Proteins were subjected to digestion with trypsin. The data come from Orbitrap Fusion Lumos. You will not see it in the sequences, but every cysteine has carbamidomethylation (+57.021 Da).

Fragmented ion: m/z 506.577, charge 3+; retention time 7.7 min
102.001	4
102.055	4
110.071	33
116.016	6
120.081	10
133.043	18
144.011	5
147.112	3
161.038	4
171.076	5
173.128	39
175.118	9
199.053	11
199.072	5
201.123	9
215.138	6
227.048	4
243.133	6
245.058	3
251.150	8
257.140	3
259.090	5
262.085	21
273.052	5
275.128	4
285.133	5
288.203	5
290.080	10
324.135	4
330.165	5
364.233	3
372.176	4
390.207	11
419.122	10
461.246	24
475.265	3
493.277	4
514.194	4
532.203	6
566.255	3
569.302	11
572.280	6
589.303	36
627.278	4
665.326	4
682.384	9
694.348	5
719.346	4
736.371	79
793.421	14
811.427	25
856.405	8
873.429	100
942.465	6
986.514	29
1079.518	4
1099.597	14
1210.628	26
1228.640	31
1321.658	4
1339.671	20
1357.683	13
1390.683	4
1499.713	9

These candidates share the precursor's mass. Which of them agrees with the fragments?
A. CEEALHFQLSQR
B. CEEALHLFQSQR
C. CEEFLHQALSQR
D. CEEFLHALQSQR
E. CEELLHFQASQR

Option: E; peptide: CEELLHFQASQR. A count of matched b and y ions gives 7 for A, 8 for B, 7 for C, 7 for D and 13 for E.

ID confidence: 0.99
Fragment ions: 102.055 [immonium E], 110.071 [immonium H], 120.081 [immonium F], 133.043 [a1], 175.118 [y1], 215.138 [int(EL-CO)], 243.133 [int(EL)], 251.150 [int(LH)], 257.140 [int(HF-CO)], 259.090 [int(EE)], 262.085 [a2], 285.133 [int(HF)], 290.080 [b2], 364.233 [int(LLH)], 372.176 [int(EEL)], 390.207 [y3], 419.122 [b3], 461.246 [y4], 493.277 [int(ELLH)], 514.194 [b4-H2O], 532.203 [b4], 572.280 [y5-NH3], 589.303 [y5], 627.278 [b5-H2O], 719.346 [y6-NH3], 736.371 [y6], 856.405 [y7-NH3], 873.429 [y7], 986.514 [y8], 1099.597 [y9], 1210.628 [y10-H2O], 1228.640 [y10], 1339.671 [y11-H2O], 1357.683 [y11]